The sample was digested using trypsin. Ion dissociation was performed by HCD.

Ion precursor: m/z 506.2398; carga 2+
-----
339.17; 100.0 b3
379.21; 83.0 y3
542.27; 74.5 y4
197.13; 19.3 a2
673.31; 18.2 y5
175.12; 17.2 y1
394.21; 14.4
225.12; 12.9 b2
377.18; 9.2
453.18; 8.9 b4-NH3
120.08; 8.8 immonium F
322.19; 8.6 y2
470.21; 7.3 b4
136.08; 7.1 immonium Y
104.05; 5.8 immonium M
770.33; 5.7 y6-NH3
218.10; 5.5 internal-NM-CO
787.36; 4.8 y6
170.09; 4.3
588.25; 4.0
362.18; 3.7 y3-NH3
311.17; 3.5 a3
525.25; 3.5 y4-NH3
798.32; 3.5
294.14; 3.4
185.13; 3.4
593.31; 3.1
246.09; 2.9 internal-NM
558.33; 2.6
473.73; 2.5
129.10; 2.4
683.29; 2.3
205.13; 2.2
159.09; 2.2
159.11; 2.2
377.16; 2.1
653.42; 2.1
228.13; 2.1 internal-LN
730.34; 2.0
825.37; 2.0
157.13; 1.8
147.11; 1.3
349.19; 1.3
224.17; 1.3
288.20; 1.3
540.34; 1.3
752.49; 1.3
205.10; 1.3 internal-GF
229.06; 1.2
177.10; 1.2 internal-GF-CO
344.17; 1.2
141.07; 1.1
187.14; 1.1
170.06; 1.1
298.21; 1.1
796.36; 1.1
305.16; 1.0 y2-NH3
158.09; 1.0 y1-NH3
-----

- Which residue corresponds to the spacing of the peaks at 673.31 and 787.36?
  A residue mass of 114.04, that of asparagine (N), matches the observed gap of 114.05.

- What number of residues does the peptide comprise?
  Residue count: 8.

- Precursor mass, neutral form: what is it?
  1010.465 Da [(m/z − 1.00728) × 2].

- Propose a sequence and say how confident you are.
  (pyro)-QLNMYGFR
Confidence: 0.99

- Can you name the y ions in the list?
  y1, y2, y3, y4, y5 and y6.

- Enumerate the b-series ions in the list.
  b2, b3 and b4.

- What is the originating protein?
  Heat shock factor protein 1 (HSF1, Q00613), residues 72 to 79 (shared; other genes: 2).

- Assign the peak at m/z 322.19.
  mz=322.19; ion=y2; description=the last 2 residues (FR), charge 1+